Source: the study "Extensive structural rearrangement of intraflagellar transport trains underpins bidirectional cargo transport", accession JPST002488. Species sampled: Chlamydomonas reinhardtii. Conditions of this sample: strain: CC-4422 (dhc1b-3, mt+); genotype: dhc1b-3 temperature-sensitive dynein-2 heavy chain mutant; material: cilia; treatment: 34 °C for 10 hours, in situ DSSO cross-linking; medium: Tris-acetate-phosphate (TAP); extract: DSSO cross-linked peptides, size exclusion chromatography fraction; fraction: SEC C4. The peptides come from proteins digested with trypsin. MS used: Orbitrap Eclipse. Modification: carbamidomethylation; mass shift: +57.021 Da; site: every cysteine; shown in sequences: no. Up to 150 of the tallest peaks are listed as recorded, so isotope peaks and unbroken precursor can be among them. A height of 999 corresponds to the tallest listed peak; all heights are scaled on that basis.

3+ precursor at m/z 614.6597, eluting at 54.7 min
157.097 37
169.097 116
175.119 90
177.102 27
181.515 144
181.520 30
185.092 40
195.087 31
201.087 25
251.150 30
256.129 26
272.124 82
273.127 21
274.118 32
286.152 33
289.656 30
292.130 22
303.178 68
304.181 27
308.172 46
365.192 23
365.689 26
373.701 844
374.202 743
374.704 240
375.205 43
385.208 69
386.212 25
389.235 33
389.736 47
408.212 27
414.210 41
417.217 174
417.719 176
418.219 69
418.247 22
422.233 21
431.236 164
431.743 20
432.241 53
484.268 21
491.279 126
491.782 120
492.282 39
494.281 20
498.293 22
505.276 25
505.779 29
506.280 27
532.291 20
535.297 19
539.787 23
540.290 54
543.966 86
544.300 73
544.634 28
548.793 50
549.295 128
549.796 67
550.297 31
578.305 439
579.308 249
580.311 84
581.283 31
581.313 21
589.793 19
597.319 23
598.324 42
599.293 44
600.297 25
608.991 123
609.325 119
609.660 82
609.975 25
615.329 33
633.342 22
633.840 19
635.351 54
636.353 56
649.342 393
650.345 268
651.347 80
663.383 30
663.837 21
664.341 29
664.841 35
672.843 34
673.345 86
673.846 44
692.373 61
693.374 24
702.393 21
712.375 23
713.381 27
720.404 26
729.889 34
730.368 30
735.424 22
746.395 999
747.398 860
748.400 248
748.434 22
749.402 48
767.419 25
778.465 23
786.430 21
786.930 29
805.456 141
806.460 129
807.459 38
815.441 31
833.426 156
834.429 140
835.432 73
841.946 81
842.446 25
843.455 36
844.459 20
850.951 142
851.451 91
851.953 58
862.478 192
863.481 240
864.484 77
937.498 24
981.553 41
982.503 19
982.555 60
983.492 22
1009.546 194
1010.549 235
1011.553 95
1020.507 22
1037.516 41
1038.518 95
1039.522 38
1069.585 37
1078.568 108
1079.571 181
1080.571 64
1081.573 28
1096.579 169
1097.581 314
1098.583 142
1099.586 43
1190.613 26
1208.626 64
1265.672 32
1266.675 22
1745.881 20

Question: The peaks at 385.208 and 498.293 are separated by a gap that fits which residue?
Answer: The interval measures 113.085 and matches leucine or isoleucine (L/I), residue mass 113.084.

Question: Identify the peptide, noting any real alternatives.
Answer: AAELLHGLGFSPAFQQR
Reliability: very high
Could also be: -

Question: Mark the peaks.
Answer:
y1: 175.12
y2: 303.18
y3: 431.24
y4: 578.31
y4++: 289.66
y5: 649.34
y6: 746.40
y6++: 373.70
y7: 833.43
y7++: 417.22
y9: 1037.52
y12++: 672.84
b3: 272.12
b4: 385.21
b5: 498.29
b6: 635.35
b7: 692.37
b8: 805.46
b9: 862.48
b9++: 431.74
b10: 1009.55
b10++: 505.28
b11: 1096.58
b11++: 548.79
b12++: 597.32
y2-NH3: 286.15
y3-NH3: 414.21
y7-H2O++: 408.21
y12-H2O++: 663.84
b11-H2O: 1078.57
b11-H2O++: 539.79
a10: 981.55
internal SP-CO: 157.10
internal PA: 169.10
internal SP: 185.09
internal HG: 195.09
internal AE: 201.09
internal LH: 251.15
internal SPA: 256.13
internal GFS-H2O: 274.12
internal GFS: 292.13
internal LHG: 308.17
internal HGLG: 365.19
internal GLGF: 375.21
b3 M+1: 273.13
y2 M+1: 304.18
y6++ M+1: 374.20
y6++ M+2: 374.70
b4 M+1: 386.21
y7++ M+1: 417.72
y7++ M+2: 418.22
y3 M+1: 432.24
b10++ M+1: 505.78
b10++ M+2: 506.28
y4 M+1: 579.31
y4 M+2: 580.31
y4 M+3: 581.31
y5 M+1: 650.35
y5 M+2: 651.35
y12-H2O++ M+1: 664.34
y12-H2O++ M+2: 664.84
b7 M+1: 693.37
y6 M+1: 747.40
y6 M+2: 748.40
y6 M+3: 749.40
b8 M+1: 806.46
b8 M+2: 807.46
y7 M+1: 834.43
y7 M+2: 835.43
b10 M+1: 1010.55
b10 M+2: 1011.55

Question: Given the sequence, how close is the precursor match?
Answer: Taking 614.6601 as the calculated m/z, the error equals -0.6 ppm.

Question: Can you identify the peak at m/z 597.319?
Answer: At m/z 597.319 the ion is b12++, which denotes the first 12 residues (AAELLHGLGFSP), charge 2+.

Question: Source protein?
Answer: ABC transporter domain-containing protein (CHLRE_11g467781v5, A0A2K3D802), residues 191 to 207.